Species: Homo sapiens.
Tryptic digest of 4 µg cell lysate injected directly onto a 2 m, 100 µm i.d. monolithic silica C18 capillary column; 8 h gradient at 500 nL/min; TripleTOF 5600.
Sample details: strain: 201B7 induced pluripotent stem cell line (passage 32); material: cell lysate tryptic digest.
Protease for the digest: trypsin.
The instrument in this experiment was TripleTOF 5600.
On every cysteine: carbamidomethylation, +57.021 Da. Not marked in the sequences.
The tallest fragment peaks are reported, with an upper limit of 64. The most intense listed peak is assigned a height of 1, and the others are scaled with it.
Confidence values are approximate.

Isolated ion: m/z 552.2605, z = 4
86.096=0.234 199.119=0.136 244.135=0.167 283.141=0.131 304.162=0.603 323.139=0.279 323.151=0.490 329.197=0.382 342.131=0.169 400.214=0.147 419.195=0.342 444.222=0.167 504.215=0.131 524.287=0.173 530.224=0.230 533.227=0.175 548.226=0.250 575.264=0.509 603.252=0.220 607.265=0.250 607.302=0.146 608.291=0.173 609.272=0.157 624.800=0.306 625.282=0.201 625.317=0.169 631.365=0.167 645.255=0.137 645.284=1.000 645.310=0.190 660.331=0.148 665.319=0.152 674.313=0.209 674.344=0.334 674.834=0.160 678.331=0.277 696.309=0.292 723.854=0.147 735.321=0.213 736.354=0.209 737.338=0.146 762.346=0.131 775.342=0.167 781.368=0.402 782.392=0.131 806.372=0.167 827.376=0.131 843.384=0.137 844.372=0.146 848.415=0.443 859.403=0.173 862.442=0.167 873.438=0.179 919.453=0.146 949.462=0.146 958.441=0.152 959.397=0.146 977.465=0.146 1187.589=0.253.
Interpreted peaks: 304.162 (y2 +ER), 419.195 (y3 +D), 548.226 (y4 +E), 645.284 (y5 +P), 323.151 (y5++), 958.441 (y8 +VVD), 575.264 (b12++), 624.800 (b13++ +V), 723.854 (b15++ +VV), 781.368 (b16++ +D), 530.224 (y4-H2O), 665.319 (b14-H2O++), 342.131 (int. DPE)
Possible identities:
- AATMTAAGHHAEVVVDPEDER 0.90
PTMs: none | Elemental formula: C91H144N28O34S | Calculated mass: 2205.0120 Da | Share of listed intensity explained: 35% | Protein match: Bystin (BYSL, Q13895) | Protein positions: 111-131 | Precursor neutral mass: 2205.013 Da